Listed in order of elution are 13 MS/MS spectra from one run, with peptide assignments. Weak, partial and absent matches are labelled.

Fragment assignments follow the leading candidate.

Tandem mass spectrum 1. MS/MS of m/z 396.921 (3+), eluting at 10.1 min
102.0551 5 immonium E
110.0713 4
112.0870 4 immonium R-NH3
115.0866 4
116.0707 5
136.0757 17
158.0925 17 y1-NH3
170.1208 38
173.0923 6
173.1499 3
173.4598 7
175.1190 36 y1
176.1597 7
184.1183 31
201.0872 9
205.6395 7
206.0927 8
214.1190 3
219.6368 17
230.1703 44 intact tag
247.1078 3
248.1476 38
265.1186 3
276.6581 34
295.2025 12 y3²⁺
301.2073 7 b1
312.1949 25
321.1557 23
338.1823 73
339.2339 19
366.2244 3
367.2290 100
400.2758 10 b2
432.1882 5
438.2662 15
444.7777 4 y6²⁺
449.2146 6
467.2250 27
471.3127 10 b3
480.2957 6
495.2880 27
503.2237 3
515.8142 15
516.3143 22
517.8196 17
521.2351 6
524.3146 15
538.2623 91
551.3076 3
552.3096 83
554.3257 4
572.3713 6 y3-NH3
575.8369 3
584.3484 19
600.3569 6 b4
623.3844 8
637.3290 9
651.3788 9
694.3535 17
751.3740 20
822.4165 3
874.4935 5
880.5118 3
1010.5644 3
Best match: [TMT6plex]-AVAEGK[TMT6plex]R (highly likely)
Modified residues: a TMT 6/10/11-plex tag on the N-terminus and a TMT 6/10/11-plex tag on K6
Bonds covered: 5 of 6

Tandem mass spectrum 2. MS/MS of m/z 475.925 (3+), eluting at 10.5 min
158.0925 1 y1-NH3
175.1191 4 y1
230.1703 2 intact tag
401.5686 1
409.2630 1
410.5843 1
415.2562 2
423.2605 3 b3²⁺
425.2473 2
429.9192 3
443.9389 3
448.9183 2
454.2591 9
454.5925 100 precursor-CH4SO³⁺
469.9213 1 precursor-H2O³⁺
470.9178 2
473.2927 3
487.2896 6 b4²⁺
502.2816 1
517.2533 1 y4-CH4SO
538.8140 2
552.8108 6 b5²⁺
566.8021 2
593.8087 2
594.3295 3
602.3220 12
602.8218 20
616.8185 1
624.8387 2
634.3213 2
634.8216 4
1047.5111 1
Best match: [TMT6plex]-EK[TMT6plex]EQMM[Oxidation]R (more likely than not) or [TMT6plex]-EK[TMT6plex]EQM[Oxidation]MR (less likely)
The peaks do not settle the modification site.

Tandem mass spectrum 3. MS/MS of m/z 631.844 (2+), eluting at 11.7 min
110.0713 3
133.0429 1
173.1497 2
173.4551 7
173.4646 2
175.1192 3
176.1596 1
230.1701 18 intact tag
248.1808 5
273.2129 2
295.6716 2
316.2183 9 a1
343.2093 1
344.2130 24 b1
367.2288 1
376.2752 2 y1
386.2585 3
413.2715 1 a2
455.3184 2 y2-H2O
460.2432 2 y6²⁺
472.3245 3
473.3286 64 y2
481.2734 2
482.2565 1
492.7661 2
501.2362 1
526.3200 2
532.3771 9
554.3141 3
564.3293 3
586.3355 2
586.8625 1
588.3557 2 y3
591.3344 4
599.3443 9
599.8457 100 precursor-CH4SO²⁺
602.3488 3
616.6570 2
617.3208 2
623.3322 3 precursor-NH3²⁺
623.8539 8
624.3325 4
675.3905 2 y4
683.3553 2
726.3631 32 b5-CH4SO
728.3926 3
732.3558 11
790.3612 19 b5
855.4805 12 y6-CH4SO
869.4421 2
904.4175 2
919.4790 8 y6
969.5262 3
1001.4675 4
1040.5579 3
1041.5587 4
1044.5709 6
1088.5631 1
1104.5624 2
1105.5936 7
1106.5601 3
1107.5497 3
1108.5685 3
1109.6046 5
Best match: [TMT6plex]-NPM[Oxidation]SDPK[TMT6plex] (almost certain)
Modified residues: a TMT 6/10/11-plex tag on the N-terminus, oxidation on M3 and a TMT 6/10/11-plex tag on K7
Bonds covered: 5 of 6

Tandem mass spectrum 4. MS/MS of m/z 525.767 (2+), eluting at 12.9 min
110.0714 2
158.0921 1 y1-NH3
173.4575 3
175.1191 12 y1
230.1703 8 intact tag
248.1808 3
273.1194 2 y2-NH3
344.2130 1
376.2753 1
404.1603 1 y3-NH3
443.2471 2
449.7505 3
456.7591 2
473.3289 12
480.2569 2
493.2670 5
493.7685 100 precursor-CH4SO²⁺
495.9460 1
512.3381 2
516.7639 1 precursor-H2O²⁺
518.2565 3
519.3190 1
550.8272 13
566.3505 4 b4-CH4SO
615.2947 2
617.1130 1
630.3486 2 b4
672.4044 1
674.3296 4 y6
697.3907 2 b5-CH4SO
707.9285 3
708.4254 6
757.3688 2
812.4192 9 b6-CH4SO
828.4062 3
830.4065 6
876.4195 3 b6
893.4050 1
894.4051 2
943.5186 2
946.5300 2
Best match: [TMT6plex]-M[Oxidation]GPVMDR (highly likely)
Modified residues: a TMT 6/10/11-plex tag on the N-terminus and oxidation on M1
Bonds covered: 3 of 6

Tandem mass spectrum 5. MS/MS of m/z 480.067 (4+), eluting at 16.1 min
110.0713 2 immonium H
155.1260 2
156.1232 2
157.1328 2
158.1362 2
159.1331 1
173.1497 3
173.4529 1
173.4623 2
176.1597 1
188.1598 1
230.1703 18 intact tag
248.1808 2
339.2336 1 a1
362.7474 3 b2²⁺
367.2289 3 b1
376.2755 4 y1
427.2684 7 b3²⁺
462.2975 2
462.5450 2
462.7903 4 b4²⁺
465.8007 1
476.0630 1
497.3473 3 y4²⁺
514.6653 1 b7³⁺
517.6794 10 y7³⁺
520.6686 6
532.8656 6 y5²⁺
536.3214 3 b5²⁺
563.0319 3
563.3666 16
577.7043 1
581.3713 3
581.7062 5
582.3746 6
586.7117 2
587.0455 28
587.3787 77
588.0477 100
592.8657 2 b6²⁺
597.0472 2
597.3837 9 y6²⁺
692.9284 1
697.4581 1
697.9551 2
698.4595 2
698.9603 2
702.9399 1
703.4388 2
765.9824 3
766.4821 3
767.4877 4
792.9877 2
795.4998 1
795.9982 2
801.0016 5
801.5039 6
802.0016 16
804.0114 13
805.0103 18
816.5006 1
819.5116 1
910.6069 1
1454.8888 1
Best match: [TMT6plex]-HK[TMT6plex]EAFLK[TMT6plex]K[TMT6plex] (highly likely)
Modified residues: a TMT 6/10/11-plex tag on the N-terminus, a TMT 6/10/11-plex tag on K2, a TMT 6/10/11-plex tag on K7 and a TMT 6/10/11-plex tag on K8
Bonds covered: 7 of 7

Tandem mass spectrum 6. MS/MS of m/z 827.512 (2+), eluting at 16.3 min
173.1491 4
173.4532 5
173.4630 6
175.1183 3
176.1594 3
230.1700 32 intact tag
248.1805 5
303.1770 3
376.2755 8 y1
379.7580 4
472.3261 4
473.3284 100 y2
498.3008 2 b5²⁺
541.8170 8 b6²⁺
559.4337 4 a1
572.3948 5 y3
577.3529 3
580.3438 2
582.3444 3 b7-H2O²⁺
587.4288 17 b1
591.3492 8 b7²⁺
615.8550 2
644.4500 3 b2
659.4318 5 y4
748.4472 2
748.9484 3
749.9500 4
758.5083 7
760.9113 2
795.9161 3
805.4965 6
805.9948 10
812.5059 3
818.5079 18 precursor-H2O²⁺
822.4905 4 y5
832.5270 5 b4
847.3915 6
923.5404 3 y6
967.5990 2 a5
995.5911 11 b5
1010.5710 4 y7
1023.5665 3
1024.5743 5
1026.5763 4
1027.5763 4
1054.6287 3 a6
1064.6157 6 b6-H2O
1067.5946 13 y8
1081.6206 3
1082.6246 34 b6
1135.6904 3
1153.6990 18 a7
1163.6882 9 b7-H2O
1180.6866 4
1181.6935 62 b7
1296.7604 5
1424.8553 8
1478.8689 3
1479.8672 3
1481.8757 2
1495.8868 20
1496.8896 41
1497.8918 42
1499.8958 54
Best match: [TMT6plex]-K[TMT6plex]GSTYSVPK[TMT6plex] (almost certain)
Modified residues: a TMT 6/10/11-plex tag on the N-terminus, a TMT 6/10/11-plex tag on K1 and a TMT 6/10/11-plex tag on K9
Bonds covered: 8 of 8

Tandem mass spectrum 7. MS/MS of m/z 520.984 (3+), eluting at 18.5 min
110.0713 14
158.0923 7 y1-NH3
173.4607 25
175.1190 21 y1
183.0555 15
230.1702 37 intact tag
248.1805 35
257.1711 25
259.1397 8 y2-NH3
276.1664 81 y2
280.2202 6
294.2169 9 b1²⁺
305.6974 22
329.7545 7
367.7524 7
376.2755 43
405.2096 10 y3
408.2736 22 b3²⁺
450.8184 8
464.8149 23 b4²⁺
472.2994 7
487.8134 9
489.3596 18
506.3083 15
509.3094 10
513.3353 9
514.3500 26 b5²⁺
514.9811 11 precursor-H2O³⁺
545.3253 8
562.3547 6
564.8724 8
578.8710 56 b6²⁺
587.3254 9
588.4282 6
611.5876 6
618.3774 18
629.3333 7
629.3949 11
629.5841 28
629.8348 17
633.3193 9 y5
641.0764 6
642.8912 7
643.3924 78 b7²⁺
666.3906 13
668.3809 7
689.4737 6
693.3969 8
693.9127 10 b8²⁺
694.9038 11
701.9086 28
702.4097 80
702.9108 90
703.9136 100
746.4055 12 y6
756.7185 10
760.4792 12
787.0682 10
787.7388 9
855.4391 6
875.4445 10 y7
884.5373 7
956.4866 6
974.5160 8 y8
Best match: [TMT6plex]-K[TMT6plex]VELVEETR (almost certain)
Modified residues: a TMT 6/10/11-plex tag on the N-terminus and a TMT 6/10/11-plex tag on K1
Bonds covered: 8 of 8

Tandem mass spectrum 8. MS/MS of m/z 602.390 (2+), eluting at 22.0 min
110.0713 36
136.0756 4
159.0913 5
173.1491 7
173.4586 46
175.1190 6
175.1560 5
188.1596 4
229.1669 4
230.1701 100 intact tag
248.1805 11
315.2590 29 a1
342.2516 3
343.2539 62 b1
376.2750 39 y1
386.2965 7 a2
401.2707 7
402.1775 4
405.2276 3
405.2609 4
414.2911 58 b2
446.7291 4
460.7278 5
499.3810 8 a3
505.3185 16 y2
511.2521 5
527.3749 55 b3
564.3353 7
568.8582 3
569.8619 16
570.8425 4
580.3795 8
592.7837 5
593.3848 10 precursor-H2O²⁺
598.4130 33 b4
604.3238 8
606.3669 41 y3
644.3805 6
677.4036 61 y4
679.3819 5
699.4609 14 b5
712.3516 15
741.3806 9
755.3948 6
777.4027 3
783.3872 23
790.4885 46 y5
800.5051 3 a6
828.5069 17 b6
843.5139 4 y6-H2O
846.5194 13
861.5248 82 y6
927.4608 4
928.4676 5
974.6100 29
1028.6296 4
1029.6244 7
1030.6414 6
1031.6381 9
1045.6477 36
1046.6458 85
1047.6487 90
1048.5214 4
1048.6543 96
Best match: [TMT6plex]-LALATEK[TMT6plex] (almost certain)
Modified residues: a TMT 6/10/11-plex tag on the N-terminus and a TMT 6/10/11-plex tag on K7
Bonds covered: 6 of 6

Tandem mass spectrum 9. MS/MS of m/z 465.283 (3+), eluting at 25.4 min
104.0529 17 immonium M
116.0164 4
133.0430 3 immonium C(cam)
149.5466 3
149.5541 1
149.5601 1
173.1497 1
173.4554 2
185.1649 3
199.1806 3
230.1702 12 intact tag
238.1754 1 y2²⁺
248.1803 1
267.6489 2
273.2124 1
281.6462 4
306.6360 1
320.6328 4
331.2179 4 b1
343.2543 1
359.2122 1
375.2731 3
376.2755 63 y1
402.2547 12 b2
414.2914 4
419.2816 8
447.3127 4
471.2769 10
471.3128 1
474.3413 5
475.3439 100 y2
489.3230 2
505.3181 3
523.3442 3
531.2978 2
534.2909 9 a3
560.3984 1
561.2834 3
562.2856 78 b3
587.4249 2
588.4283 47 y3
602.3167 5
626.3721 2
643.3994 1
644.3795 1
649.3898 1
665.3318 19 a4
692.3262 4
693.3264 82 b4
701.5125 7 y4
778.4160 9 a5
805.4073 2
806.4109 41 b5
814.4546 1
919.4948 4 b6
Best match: [TMT6plex]-TAC[Carbamidomethyl]MLIVK[TMT6plex] (almost certain)
Modified residues: a TMT 6/10/11-plex tag on the N-terminus, carbamidomethylation on C3 and a TMT 6/10/11-plex tag on K8
Bonds covered: 7 of 7

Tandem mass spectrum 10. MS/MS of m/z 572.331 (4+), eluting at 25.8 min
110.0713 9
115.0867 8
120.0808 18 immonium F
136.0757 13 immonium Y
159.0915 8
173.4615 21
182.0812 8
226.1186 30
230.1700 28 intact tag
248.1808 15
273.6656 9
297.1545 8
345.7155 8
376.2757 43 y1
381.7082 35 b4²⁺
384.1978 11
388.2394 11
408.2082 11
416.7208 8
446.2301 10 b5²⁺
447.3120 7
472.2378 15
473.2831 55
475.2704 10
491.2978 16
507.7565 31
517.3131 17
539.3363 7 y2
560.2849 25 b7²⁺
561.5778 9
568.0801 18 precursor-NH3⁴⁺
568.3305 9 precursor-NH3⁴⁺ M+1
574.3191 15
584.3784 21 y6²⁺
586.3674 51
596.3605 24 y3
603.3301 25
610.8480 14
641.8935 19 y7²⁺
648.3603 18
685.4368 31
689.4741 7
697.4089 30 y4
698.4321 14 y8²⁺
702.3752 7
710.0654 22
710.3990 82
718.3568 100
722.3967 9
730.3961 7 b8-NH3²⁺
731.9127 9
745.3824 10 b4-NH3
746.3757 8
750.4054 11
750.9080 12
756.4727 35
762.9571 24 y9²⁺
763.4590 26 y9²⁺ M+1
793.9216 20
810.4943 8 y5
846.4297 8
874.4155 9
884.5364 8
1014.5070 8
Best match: [TMT6plex]-RFNDEIDK[TMT6plex]LTGYK[TMT6plex] (almost certain)
Modified residues: a TMT 6/10/11-plex tag on the N-terminus, a TMT 6/10/11-plex tag on K8 and a TMT 6/10/11-plex tag on K13
Bonds covered: 9 of 12

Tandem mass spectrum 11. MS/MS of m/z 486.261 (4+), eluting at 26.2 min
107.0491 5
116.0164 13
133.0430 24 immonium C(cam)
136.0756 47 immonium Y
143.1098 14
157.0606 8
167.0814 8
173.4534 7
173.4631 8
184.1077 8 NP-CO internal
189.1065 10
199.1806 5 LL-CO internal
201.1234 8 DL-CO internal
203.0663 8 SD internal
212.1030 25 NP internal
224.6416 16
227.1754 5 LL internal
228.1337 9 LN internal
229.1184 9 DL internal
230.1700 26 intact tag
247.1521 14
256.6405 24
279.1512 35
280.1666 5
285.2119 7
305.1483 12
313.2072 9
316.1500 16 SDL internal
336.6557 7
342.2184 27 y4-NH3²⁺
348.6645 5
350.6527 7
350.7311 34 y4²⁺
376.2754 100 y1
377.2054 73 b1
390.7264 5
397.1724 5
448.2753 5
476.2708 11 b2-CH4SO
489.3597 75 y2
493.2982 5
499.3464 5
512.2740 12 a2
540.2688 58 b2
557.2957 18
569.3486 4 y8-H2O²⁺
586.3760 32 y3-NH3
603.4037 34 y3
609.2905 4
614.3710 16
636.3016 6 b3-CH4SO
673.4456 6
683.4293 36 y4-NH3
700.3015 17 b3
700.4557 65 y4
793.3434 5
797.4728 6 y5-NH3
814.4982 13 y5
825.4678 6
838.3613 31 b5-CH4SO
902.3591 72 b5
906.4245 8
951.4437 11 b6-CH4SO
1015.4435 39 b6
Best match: [TMT6plex]-M[Oxidation]YC[Carbamidomethyl]SDLLNPNLK[TMT6plex] (almost certain)
Modified residues: a TMT 6/10/11-plex tag on the N-terminus, oxidation on M1, carbamidomethylation on C3 and a TMT 6/10/11-plex tag on K12
Bonds covered: 10 of 11

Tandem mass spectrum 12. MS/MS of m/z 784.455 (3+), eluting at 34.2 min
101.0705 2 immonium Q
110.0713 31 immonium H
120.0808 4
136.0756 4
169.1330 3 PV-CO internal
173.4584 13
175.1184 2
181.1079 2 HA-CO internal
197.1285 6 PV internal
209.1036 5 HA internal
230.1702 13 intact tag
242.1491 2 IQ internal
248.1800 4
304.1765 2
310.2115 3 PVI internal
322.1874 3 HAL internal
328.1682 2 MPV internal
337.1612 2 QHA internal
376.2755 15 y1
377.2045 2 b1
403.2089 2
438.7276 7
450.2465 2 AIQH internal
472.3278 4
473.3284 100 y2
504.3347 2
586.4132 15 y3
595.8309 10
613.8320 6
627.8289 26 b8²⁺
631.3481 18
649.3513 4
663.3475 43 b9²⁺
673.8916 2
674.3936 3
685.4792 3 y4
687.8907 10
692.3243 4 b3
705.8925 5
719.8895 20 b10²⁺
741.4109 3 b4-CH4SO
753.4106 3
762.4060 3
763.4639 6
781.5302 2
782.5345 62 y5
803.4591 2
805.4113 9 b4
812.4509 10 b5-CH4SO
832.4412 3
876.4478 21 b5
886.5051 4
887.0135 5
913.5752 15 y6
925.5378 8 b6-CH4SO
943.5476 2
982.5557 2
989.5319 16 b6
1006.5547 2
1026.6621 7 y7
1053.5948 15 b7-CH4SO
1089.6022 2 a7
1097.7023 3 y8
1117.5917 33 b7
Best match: [TMT6plex]-M[Oxidation]WEIAIQHALMPVIPK[TMT6plex] (almost certain)
Modified residues: a TMT 6/10/11-plex tag on the N-terminus, oxidation on M1 and a TMT 6/10/11-plex tag on K16
Bonds covered: 14 of 15

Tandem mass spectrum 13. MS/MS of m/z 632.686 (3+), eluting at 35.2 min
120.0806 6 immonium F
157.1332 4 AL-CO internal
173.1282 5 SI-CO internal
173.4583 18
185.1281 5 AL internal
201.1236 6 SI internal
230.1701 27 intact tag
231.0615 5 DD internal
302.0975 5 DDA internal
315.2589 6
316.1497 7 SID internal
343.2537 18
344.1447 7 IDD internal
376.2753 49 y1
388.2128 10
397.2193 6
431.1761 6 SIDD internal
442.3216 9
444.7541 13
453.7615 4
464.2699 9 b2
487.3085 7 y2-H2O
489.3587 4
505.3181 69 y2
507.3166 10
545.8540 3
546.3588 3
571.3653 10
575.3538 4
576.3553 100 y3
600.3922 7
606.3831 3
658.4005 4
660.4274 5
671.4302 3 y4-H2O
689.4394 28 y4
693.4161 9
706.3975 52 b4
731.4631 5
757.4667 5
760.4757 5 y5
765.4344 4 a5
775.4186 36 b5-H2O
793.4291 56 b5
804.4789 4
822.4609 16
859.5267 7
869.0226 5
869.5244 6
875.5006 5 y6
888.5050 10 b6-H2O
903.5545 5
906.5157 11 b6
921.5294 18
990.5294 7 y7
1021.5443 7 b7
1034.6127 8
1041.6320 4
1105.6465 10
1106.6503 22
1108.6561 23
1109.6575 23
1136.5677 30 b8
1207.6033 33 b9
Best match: [TMT6plex]-SFLESIDDALAEK[TMT6plex] (almost certain)
Modified residues: a TMT 6/10/11-plex tag on the N-terminus and a TMT 6/10/11-plex tag on K13
Bonds covered: 10 of 12
Apparently also in the isolation window: [TMT6plex]-LVESVMK[TMT6plex] [z=2] - b2 442.3216, y2 507.3166, b3 571.3653, y3 606.3831, b4 658.4005, y4 693.4161, b5 757.4667, y5 822.4609, y6 921.5294

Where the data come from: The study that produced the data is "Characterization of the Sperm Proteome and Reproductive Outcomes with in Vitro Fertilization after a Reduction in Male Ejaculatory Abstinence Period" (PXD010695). The sample analysed here came from Homo sapiens. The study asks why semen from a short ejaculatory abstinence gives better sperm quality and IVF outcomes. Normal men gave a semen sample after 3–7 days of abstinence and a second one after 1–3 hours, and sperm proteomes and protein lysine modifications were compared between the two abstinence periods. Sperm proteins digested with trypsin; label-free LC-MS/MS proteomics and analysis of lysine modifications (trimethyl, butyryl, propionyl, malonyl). Sample details: material: sperm from semen; clinical group: normal. The proteins were cleaved with trypsin. Note that the data were acquired on Orbitrap Fusion with HCD fragmentation.